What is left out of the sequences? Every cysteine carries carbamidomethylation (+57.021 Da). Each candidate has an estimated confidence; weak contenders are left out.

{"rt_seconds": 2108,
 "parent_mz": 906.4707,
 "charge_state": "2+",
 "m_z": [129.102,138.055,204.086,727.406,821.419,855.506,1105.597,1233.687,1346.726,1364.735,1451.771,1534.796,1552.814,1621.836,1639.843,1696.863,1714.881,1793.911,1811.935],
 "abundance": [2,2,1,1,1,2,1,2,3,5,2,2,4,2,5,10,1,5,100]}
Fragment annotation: 727.406 [b6+] | 855.506 [b7+] | 1105.597 [b9+] | 1233.687 [b10+] | 1364.735 [b11+] | 1451.771 [b12+] | 1552.814 [b13+] | 1639.843 [b14+] | 1696.863 [b15+] | 1346.726 [b11-H2O+] | 1534.796 [b13-H2O+] | 1621.836 [b14-H2O+] | 1811.935 [precursor+]
Assignment: (ac)-SIRVTQKSYKMSTSGP - very high
Theoretical neutral mass: 1810.9247 Da; Mass error: +1.2 ppm; Matched intensity: 92%; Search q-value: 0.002; Taxon: Mus musculus; Observed mass: 1810.927 Da; Order taken from the database: S1-Q6, S8-Y9

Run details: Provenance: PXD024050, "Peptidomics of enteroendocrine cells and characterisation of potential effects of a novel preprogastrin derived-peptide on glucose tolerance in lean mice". The biological material was derived from Mus musculus. The peptides under study were measured in the absence of a protease digestion step. Data acquired on Q Exactive.